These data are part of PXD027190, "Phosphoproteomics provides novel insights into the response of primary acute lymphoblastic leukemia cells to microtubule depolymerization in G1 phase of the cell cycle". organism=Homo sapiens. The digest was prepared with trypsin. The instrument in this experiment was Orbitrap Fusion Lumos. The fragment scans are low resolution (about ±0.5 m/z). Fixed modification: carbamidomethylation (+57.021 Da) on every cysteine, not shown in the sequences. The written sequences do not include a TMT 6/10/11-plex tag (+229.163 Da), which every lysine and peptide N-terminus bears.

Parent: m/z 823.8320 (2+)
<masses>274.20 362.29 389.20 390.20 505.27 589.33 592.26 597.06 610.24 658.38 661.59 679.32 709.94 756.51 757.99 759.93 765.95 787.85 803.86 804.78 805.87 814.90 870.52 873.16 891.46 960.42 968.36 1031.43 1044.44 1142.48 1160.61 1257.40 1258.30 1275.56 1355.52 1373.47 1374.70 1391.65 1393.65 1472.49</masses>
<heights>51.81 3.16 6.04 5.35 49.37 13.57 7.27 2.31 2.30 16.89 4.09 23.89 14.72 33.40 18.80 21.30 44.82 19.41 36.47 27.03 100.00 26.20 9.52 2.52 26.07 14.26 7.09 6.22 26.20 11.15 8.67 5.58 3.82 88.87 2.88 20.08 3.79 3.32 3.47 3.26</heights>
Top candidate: CDSSPDS[Phospho]AEDVR
Confidence: confident, 99%
Chemical formula: C58[13C]4H101N17[15N]O30PS | Monoisotopic mass: 1645.6494 Da | Share of listed intensity explained: 61% | Bond coverage: 9 of 11 | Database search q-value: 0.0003 | Observed mass: 1645.649 Da | Residues the ladder does not order: P5-D6, A8-E9
Fragment annotation: 274.20: y2, 389.20: y3, 589.33: y5, 756.51: y6, 968.36: y8, 1142.48: y10, 1257.40: y11, 390.20: b1, 505.27: b2, 592.26: b3, 679.32: b4, 891.46: b6, 1373.47: b10, 1472.49: b11, 658.38: y6-H3PO4, 870.52: y8-H3PO4, 1044.44: y10-H3PO4, 960.42: b7-H3PO4, 1031.43: b8-H3PO4, 1160.61: b9-H3PO4, 1275.56: b10-H3PO4, 1355.52: b10-H2O, 362.29: a1, 814.90: parent-H2O++, 1258.30: y11 isotope